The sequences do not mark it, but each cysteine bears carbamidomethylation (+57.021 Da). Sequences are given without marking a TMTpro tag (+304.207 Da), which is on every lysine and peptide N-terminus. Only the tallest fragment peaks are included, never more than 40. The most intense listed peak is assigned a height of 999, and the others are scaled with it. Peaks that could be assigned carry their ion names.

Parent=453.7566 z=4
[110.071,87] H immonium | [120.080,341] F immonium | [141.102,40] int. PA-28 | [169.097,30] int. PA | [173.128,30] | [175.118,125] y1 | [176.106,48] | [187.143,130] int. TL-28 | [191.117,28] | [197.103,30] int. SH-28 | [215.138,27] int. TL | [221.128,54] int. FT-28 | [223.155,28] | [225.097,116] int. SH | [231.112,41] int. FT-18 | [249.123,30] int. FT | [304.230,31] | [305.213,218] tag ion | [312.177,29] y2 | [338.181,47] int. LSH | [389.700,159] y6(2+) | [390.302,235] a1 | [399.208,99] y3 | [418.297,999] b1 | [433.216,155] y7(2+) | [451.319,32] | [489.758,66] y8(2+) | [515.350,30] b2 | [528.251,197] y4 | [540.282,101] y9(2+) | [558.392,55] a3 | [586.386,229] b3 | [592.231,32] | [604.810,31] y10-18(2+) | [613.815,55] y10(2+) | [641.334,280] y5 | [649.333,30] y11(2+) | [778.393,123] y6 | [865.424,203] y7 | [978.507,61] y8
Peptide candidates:
#1 LPAFTLSHLESHR | very strong
Mods: only the fixed ones | Elemental formula: C76[13C]7H131N21[15N]2O22 | Intensity explained: 95% | Bond coverage: 12 of 12 | Neutral mass: 1810.997 Da | Stretches of unproven order: none

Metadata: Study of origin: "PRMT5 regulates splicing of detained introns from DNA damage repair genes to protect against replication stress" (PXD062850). Sample source (organism): Homo sapiens. Experimental condition: material: Merkel cell carcinoma cells. Enzymatic digestion was performed using trypsin. Spectra were recorded on Orbitrap Eclipse using HCD fragmentation.